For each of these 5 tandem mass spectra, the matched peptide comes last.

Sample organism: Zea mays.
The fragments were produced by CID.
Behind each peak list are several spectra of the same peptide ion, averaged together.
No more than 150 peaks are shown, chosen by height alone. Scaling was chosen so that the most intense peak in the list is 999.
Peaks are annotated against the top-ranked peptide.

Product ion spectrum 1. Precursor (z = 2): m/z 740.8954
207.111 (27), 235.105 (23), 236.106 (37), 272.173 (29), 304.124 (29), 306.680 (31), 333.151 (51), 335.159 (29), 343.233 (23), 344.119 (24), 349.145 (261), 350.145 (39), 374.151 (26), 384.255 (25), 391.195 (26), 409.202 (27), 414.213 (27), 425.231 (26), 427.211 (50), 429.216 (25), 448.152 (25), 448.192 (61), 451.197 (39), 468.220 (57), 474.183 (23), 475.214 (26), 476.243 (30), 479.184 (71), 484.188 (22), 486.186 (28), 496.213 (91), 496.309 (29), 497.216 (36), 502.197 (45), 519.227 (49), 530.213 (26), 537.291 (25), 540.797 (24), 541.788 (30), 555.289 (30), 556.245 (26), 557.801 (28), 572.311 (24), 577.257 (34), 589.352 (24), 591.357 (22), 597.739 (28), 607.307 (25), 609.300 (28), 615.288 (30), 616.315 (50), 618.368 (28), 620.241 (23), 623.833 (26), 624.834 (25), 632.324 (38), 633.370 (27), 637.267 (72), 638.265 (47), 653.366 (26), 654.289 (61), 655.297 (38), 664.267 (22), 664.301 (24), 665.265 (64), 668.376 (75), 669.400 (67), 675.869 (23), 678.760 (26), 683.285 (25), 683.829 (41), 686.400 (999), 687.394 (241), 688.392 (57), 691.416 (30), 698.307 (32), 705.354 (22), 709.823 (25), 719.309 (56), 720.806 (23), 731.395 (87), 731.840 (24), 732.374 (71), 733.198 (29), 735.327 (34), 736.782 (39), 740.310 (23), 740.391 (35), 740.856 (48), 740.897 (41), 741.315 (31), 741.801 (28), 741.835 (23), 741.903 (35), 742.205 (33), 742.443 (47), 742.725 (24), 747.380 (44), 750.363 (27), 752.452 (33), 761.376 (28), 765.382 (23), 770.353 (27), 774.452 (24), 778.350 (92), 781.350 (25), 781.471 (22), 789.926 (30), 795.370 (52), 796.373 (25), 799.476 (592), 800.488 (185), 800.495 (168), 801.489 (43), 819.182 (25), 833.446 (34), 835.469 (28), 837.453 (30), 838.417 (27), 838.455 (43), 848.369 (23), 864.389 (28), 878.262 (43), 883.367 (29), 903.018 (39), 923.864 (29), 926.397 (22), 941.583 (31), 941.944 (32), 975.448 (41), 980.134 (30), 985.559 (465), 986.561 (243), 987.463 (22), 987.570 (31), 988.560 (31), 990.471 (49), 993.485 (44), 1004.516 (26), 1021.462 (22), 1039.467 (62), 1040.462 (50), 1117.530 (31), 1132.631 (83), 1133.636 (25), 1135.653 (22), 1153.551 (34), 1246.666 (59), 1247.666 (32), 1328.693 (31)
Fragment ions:
| m/z | ion |
|---|---|
| 207.111 | a2 |
| 235.105 | b2 |
| 333.151 | int(ANF) |
| 343.233 | y3-H2O |
| 349.145 | b3 |
| 350.145 | b3 iso1 |
| 427.211 | int(PEVT) |
| 448.192 | int(NFW) |
| 468.220 | a4 |
| 479.184 | b4-NH3 |
| 496.213 | b4 |
| 497.216 | b4 iso1 |
| 519.227 | int(ANFW) |
| 589.352 | y5 |
| 623.833 | y10^2+ |
| 665.265 | b5-NH3 |
| 686.400 | y6 |
| 687.394 | y6 iso1 |
| 688.392 | y6 iso2 |
| 732.374 | prec-NH3^2+ |
| 778.350 | b6-NH3 |
| 781.471 | y7-H2O |
| 795.370 | b6 |
| 796.373 | b6 iso1 |
| 799.476 | y7 |
| 800.488 | y7 iso1 |
| 801.489 | y7 iso2 |
| 985.559 | y8 |
| 986.561 | y8 iso1 |
| 987.570 | y8 iso2 |
| 988.560 | y8 iso3 |
| 1021.462 | b8 |
| 1132.631 | y9 |
| 1133.636 | y9 iso1 |
| 1246.666 | y10 |
| 1247.666 | y10 iso1 |
Candidates, best first:
* YANFWLPEVTLK (0.90)
Modified residues: none; Cleavages seen: 7 of 11

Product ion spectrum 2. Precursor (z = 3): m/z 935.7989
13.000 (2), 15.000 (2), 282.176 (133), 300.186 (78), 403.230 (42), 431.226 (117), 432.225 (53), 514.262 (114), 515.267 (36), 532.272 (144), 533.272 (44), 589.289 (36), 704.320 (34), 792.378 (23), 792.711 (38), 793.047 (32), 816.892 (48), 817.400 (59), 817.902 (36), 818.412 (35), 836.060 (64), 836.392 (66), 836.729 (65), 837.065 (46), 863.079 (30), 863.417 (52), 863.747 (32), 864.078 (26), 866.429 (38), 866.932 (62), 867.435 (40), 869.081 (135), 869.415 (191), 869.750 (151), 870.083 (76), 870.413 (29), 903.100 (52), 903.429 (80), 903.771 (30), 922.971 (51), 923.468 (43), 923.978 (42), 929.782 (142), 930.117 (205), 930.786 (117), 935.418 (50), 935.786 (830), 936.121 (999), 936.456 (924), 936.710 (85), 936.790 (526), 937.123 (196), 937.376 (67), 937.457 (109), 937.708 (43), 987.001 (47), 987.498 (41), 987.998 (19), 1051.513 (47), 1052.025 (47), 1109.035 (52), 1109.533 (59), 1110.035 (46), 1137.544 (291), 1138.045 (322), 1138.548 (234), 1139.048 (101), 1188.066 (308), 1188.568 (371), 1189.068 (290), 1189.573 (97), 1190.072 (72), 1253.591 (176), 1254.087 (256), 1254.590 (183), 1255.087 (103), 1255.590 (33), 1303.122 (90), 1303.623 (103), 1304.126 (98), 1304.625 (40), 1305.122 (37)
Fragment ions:
| m/z | ion |
|---|---|
| 282.176 | b3-H2O |
| 300.186 | b3 |
| 403.230 | a4 |
| 431.226 | b4 |
| 432.225 | b4 iso1 |
| 514.262 | b5-H2O |
| 515.267 | b5-H2O iso1 |
| 532.272 | b5 |
| 533.272 | b5 iso1 |
| 589.289 | b6 |
| 704.320 | b7 |
| 816.892 | y14^2+ |
| 817.400 | y14^2+ iso1 |
| 817.902 | y14^2+ iso2 |
| 818.412 | y14^2+ iso3 |
| 836.060 | y22^3+ |
| 836.392 | y22^3+ iso1 |
| 836.729 | y22^3+ iso2 |
| 837.065 | y22^3+ iso3 |
| 866.429 | y15^2+ |
| 866.932 | y15^2+ iso1 |
| 867.435 | y15^2+ iso2 |
| 869.081 | y23^3+ |
| 869.415 | y23^3+ iso1 |
| 869.750 | y23^3+ iso2 |
| 870.083 | y23^3+ iso3 |
| 922.971 | y16^2+ |
| 923.468 | y16^2+ iso1 |
| 923.978 | y16^2+ iso2 |
| 929.782 | prec-H2O^3+ |
| 930.117 | prec-H2O^3+ iso1 |
| 935.786 | prec^3+ |
| 936.121 | prec^3+ iso1 |
| 936.456 | prec^3+ iso2 |
| 936.790 | prec^3+ iso3 |
| 987.001 | y17^2+ |
| 987.498 | y17^2+ iso1 |
| 987.998 | y17^2+ iso2 |
| 1051.513 | y18^2+ |
| 1052.025 | y18^2+ iso1 |
| 1109.035 | y19^2+ |
| 1109.533 | y19^2+ iso1 |
| 1110.035 | y19^2+ iso2 |
| 1137.544 | y20^2+ |
| 1138.045 | y20^2+ iso1 |
| 1138.548 | y20^2+ iso2 |
| 1139.048 | y20^2+ iso3 |
| 1188.066 | y21^2+ |
| 1188.568 | y21^2+ iso1 |
| 1189.068 | y21^2+ iso2 |
| 1189.573 | y21^2+ iso3 |
| 1253.591 | y22^2+ |
| 1254.087 | y22^2+ iso1 |
| 1254.590 | y22^2+ iso2 |
| 1255.087 | y22^2+ iso3 |
| 1303.122 | y23^2+ |
| 1303.623 | y23^2+ iso1 |
| 1304.126 | y23^2+ iso2 |
| 1304.625 | y23^2+ iso3 |
Candidates, best first:
* VTVMTGDEQIVTLDVDRDESVENLK (0.90)
Modified residues: none; Cleavages seen: 10 of 24

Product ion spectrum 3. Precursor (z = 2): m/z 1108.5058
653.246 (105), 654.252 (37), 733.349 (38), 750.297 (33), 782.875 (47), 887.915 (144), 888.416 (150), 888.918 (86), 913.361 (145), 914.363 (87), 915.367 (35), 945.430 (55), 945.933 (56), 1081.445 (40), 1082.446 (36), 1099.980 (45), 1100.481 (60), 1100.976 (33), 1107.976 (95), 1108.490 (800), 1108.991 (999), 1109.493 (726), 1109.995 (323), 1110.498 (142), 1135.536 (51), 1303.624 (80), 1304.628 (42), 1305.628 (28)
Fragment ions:
| m/z | ion |
|---|---|
| 653.246 | b5 |
| 654.252 | b5 iso1 |
| 733.349 | y8 |
| 750.297 | b6 |
| 887.915 | y18^2+ |
| 888.416 | y18^2+ iso1 |
| 888.918 | y18^2+ iso2 |
| 913.361 | b7 |
| 914.363 | b7 iso1 |
| 915.367 | b7 iso2 |
| 945.430 | y19^2+ |
| 945.933 | y19^2+ iso1 |
| 1081.445 | b9 |
| 1082.446 | b9 iso1 |
| 1099.980 | prec-NH3^2+ |
| 1100.481 | prec-NH3^2+ iso1 |
| 1100.976 | prec-NH3^2+ iso2 |
| 1108.490 | prec^2+ |
| 1108.991 | prec^2+ iso1 |
| 1109.493 | prec^2+ iso2 |
| 1109.995 | prec^2+ iso3 |
| 1135.536 | y12 |
| 1303.624 | y14 |
| 1304.628 | y14 iso1 |
| 1305.628 | y14 iso2 |
Candidates, best first:
* YYDPNPYPAPAAYANTGGGTR (0.90)
Modified residues: none; Cleavages seen: 7 of 20

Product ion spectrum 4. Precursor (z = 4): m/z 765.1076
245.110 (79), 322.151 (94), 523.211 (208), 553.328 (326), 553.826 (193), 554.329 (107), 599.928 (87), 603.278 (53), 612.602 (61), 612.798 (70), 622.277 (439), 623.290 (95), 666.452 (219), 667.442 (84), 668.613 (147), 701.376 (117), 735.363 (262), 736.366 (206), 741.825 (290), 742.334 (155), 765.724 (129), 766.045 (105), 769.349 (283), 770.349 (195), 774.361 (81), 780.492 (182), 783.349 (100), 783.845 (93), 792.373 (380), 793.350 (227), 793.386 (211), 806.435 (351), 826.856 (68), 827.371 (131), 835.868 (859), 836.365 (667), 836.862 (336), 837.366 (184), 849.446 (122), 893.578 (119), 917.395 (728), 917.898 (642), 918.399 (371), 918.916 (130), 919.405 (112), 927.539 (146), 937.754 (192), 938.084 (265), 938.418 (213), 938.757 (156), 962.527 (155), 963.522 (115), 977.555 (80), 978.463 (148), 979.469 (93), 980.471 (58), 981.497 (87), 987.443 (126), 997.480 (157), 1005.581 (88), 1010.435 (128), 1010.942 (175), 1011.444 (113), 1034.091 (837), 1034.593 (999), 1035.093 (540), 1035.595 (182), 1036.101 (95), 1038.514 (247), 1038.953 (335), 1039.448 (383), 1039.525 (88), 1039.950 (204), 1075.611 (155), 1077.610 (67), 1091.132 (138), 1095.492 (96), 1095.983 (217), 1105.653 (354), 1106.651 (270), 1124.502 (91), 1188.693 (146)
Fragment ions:
| m/z | ion |
|---|---|
| 523.211 | int(PDFY) |
| 603.278 | y10-H2O^2+ |
| 622.277 | int(PDFYV) |
| 623.290 | int(PDFYV) iso1 |
| 735.363 | int(PDFYVL) |
| 736.366 | int(PDFYVL) iso1 |
| 741.825 | y13^2+ |
| 742.334 | y13^2+ iso1 |
| 769.349 | b6 |
| 770.349 | b6 iso1 |
| 783.349 | y14-H2O^2+ |
| 783.845 | y14-H2O^2+ iso1 |
| 826.856 | y15-H2O^2+ |
| 827.371 | y15-H2O^2+ iso1 |
| 835.868 | y15^2+ |
| 836.365 | y15^2+ iso1 |
| 836.862 | y15^2+ iso2 |
| 837.366 | y15^2+ iso3 |
| 917.395 | y16^2+ |
| 917.898 | y16^2+ iso1 |
| 918.399 | y16^2+ iso2 |
| 918.916 | y16^2+ iso3 |
| 937.754 | y24^3+ |
| 938.084 | y24^3+ iso1 |
| 938.418 | y24^3+ iso2 |
| 938.757 | y24^3+ iso3 |
| 981.497 | b8 |
| 987.443 | y8 |
| 1010.435 | y17^2+ |
| 1010.942 | y17^2+ iso1 |
| 1011.444 | y17^2+ iso2 |
| 1038.514 | b9 |
| 1038.953 | y18^2+ |
| 1039.448 | y18^2+ iso1 |
| 1039.525 | b9 iso1 |
| 1039.950 | y18^2+ iso2 |
| 1095.492 | y19^2+ |
| 1095.983 | y19^2+ iso1 |
| 1124.502 | y9 |
Candidates, best first:
* VFPDFYVLGWYSTGSDVHDTDMQIHK (0.90)
Modified residues: none; Cleavages seen: 10 of 25

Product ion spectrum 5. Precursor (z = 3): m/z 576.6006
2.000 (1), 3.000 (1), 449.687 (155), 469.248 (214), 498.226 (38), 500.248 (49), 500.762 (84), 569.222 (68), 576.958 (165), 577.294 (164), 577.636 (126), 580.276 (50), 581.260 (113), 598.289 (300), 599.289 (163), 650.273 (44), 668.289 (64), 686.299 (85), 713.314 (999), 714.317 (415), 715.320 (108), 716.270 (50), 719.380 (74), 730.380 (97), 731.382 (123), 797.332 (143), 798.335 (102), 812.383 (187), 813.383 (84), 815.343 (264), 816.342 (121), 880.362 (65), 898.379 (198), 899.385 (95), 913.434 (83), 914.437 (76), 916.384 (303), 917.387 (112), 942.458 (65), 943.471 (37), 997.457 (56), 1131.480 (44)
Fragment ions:
| m/z | ion |
|---|---|
| 449.687 | b9-H2O^2+ |
| 469.248 | y3 |
| 498.226 | b5 |
| 580.276 | y4-H2O |
| 581.260 | b6-H2O |
| 598.289 | y4 |
| 599.289 | y4 iso1 |
| 668.289 | b7-H2O |
| 686.299 | b7 |
| 713.314 | y5 |
| 714.317 | y5 iso1 |
| 715.320 | y5 iso2 |
| 797.332 | b8-H2O |
| 798.335 | b8-H2O iso1 |
| 812.383 | y6 |
| 813.383 | y6 iso1 |
| 815.343 | b8 |
| 816.342 | b8 iso1 |
| 898.379 | b9-H2O |
| 899.385 | b9-H2O iso1 |
| 913.434 | y7 |
| 914.437 | y7 iso1 |
| 916.384 | b9 |
| 917.387 | b9 iso1 |
| 997.457 | b10-H2O |
Candidates, best first:
* VSSHSTSETVDEFFR (0.99)
Modified residues: none; Cleavages seen: 7 of 14